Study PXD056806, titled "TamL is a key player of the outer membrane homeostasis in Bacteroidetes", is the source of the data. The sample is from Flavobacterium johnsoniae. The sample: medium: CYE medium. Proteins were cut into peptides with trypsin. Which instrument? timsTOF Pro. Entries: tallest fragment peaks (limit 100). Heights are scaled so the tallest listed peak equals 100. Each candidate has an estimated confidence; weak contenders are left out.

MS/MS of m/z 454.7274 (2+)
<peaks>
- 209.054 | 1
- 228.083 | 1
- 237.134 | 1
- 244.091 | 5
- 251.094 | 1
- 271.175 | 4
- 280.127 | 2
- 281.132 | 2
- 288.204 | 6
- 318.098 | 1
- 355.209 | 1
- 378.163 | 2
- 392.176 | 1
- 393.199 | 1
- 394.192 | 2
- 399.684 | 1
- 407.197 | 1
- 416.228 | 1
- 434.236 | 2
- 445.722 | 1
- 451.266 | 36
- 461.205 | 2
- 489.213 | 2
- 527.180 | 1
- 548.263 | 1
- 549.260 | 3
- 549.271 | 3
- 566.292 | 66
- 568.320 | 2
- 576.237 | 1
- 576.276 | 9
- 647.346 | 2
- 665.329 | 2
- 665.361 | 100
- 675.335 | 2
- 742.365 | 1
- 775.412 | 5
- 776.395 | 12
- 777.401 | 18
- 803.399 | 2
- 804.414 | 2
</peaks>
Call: DQVDYLR
Chance of being right: 98%
PTMs: none
Elemental formula: C39H61N11O14
Calculated mass: 907.4399 Da
Backbone bonds with an ion: 4 of 6
Neutral mass: 907.440 Da
Cleavage: one end was not made by the enzyme
Stretches of unproven order: D1-Q2, L6-R7
Peaks accounted for: 665.361 = y5 | 566.292 = y4 | 451.266 = y3 | 776.395 = y6-NH3 | 288.204 = y2 | 244.091 = b2 | 775.412 = y6-H2O | 271.175 = y2-NH3 | 549.271 = y4-NH3 | 434.236 = y3-NH3 | 647.346 = y5-H2O | 378.163 = int VDY | 445.722 = parent-H2O^2+